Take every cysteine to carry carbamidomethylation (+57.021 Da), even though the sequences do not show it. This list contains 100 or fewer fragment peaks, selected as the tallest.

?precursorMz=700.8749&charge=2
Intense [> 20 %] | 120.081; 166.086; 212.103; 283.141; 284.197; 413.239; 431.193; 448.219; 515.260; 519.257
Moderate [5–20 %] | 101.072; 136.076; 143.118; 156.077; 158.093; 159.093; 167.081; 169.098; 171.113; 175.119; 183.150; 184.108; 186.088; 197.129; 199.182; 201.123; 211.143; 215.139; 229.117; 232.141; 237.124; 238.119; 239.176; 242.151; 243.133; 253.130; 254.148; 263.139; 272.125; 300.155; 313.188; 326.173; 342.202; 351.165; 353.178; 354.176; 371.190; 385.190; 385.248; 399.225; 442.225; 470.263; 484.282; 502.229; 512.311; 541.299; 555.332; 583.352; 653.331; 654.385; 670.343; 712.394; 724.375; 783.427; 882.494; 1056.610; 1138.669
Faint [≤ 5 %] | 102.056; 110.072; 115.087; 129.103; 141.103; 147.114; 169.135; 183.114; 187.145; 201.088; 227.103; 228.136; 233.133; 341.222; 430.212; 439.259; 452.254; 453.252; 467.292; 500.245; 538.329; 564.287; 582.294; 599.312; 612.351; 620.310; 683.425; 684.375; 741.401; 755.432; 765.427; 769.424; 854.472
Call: GLIEVAAEVAPNAF
Estimated probability: 99%
Lower-ranked matches: none close
Modifications: none
Calculated monoisotopic mass: 1399.7347 Da
Share of listed intensity explained: 49%
Bonds covered: 12 of 13
Source protein: Malate dehydrogenase (SMACR_07106, A0A8S8ZPP0)
Measured neutral mass: 1399.735 Da
Order not fixed by the main ion series: G1-L2
Matched peaks: 166.09 y1, 237.12 y2, 351.17 y3, 448.22 y4, 519.26 y5, 171.11 b2, 284.20 b3, 413.24 b4, 512.31 b5, 583.35 b6, 654.39 b7, 783.43 b8, 882.49 b9, 430.21 y4-18, 431.19 y4-17, 502.23 y5-17, 143.12 a2, 755.43 a8, 242.15 VAA internal, 272.13 AAE internal, 283.14 APN internal, 300.16 EVA internal, 342.20 IEV internal, 354.18 APNA internal, 371.19 EVAA internal, 102.06 immonium E, 120.08 immonium F

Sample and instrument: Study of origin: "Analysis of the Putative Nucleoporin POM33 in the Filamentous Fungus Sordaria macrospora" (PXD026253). Source organism: Sordaria macrospora. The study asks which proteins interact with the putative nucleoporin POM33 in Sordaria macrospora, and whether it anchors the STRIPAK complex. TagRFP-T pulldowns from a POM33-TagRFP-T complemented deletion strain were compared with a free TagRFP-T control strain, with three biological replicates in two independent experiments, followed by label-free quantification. For digestion, trypsin was used. MS instrument: Q Exactive HF. Note that fragments of known charge are reported as if singly charged.